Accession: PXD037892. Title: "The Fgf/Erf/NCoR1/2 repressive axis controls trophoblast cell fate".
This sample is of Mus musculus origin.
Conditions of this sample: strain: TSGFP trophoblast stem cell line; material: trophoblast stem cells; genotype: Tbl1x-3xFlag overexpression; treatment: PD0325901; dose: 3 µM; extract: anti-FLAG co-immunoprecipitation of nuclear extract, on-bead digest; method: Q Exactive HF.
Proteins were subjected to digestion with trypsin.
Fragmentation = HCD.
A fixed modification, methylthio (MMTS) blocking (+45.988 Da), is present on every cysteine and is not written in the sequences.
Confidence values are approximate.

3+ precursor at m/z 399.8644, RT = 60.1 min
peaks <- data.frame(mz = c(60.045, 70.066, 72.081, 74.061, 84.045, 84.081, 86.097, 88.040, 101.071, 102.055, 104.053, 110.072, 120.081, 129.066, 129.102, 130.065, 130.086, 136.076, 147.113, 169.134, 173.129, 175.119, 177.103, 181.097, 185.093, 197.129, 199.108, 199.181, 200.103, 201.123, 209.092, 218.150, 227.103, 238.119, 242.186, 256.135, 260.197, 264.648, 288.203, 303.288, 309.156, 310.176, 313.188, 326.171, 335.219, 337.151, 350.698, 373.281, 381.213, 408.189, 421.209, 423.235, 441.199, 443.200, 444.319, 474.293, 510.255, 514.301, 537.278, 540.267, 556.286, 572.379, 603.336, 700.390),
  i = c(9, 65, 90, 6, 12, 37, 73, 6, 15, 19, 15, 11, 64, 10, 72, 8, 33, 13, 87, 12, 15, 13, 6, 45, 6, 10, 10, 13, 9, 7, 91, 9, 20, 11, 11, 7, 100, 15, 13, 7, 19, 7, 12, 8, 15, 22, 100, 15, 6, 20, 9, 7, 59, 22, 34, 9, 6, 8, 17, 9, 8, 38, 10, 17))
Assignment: KIWDSEEYK - 0.80
Observed mass: 1196.571 Da
Peaks accounted for:
60.045: imm(S)
74.061: y1^2
84.045: imm(E-H2O)
84.081: imm(K-NH3)
86.097: imm(L/I)
88.040: imm(D)
102.055: imm(E)
129.102: y1-H2O
130.086: y1-NH3
136.076: imm(Y)
147.113: y1
242.186: b2
310.176: y2
421.209: y3-H2O
Likely interfering peptide: VPEVDIK/2 at m/z 400.23, with b2 197.129, y2 260.197, b3 326.171, y4 474.293, b5 540.267, y5 603.336, y6 700.390